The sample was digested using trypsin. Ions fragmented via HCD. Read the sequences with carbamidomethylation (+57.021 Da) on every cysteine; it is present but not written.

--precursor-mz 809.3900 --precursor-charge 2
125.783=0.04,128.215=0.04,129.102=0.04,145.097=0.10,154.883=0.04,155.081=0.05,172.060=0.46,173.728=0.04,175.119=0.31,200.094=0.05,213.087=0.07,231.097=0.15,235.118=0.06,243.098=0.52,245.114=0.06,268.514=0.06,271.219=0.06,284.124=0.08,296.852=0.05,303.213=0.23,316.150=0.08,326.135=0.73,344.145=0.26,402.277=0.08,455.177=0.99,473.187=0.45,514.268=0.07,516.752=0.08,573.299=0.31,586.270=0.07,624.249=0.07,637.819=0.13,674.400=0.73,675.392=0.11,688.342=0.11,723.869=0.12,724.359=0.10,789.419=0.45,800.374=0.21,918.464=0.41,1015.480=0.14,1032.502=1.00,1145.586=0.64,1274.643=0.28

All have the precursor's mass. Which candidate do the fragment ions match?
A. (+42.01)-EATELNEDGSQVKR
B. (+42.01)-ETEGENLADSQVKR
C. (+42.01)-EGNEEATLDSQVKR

(+42.01)-EATELNEDGSQVKR, listed as A. Matched b and y ions stand at 19 for A, 5 for B and 5 for C.

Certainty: secure, 99%
Assigned peaks: 175.119 -> y1; 303.213 -> y2; 402.277 -> y3; 674.400 -> y6; 789.419 -> y7; 918.464 -> y8; 1032.502 -> y9; 516.752 -> y9 2+; 1145.586 -> y10; 573.299 -> y10 2+; 1274.643 -> y11; 637.819 -> y11 2+; 688.342 -> y12 2+; 723.869 -> y13 2+; 172.060 -> b1; 243.098 -> b2; 344.145 -> b3; 473.187 -> b4; 586.270 -> b5; 1015.480 -> y9-NH3; 326.135 -> b3-H2O; 455.177 -> b4-H2O; 316.150 -> a3; 800.374 -> prec-H2O 2+; 213.087 -> int. TE-H2O; 231.097 -> int. TE